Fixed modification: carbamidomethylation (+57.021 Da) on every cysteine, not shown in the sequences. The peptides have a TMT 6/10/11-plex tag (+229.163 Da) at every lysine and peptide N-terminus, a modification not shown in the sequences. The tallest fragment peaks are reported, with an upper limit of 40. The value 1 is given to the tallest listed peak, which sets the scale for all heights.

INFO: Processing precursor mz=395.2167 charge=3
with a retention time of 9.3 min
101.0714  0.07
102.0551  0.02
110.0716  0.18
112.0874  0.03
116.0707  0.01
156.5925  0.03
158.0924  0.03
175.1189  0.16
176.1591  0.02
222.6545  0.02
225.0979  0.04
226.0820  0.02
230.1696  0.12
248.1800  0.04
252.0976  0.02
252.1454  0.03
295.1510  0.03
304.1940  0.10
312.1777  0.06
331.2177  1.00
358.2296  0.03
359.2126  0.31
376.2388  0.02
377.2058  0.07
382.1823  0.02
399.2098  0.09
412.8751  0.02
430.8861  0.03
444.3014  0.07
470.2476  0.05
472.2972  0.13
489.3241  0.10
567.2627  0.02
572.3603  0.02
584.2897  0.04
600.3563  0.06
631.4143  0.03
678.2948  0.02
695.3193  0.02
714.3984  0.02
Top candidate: EIQNASHR (very high, 99%)
PTMs: only the fixed ones | Chemical formula: C46[13C]4H83N16[15N]O16 | Error: -2.2 ppm | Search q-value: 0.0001 | Source protein: Endoplasmic reticulum transmembrane helix translocase (ATP13A1, Q9HD20) | Protein's organism: Homo sapiens | Order taken from the database: none
Peak labels: 101.0714 (imm(Q)), 102.0551 (imm(E)), 110.0716 (imm(H)), 112.0874 (imm(R-NH3)), 156.5925 (y2^2), 158.0924 (y1-NH3), 175.1189 (y1), 225.0979 (SH internal), 230.1696 (cleaved tag), 295.1510 (y2-NH3), 312.1777 (y2), 331.2177 (a1), 359.2126 (b1), 382.1823 (y3-NH3), 399.2098 (y3), 444.3014 (a2), 470.2476 (y4), 472.2972 (b2), 567.2627 (y5-NH3), 572.3603 (a3), 584.2897 (y5), 600.3563 (b3), 695.3193 (y6-NH3), 714.3984 (b4)

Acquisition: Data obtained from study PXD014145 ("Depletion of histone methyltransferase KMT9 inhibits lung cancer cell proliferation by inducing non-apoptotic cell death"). The specimen is from Homo sapiens. Digestion enzyme: trypsin. Instrument: Q Exactive (fragmentation by HCD).